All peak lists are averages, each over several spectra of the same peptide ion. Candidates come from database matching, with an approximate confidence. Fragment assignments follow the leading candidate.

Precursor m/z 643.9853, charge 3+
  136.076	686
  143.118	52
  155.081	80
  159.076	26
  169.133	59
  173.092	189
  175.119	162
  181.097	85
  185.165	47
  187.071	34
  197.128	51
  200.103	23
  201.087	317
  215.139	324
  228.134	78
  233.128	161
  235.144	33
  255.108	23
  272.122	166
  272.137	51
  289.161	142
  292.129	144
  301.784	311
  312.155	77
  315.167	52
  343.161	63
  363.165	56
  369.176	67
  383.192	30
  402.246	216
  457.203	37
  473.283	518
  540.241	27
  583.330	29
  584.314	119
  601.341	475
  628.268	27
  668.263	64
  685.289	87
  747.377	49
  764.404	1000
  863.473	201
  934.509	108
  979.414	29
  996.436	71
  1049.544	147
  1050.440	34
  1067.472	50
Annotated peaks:
175.119: y1
289.161: y2
402.246: y3
473.283: y4
601.341: y5
764.404: y6
863.473: y7
934.509: y8
1049.544: y9
201.087: b2
272.122: b3
343.161: b4
457.203: b5
628.268: b7
685.289: b8
996.436: b11
1067.472: b12
272.137: y2-NH3
584.314: y5-NH3
747.377: y6-NH3
668.263: b8-NH3
979.414: b11-NH3
1050.440: b12-NH3
173.092: a2
315.167: a4
155.081: internal GP
159.076: internal DA-CO
169.133: internal PV-CO
187.071: internal DA
197.128: internal PV
200.103: internal QA
228.134: internal IN
292.129: internal YQ
312.155: internal PVD
363.165: internal YQA
369.176: internal GPVD
383.192: internal PVDA
136.076: imm Y
Plausible peptides:
1. AEAANGNGPVDAVYQAINR (prob. 0.99)
Modified residues: none | Molecular formula: C81H128N26O29 | Source protein: 2-isopropylmalate synthase (leuA, P09151) | Residues: 420-438 | Order not shown by the fragments: A1-E2, G6-N7, P9-V10

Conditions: Species of origin: Escherichia coli. Fragmentation technique: HCD.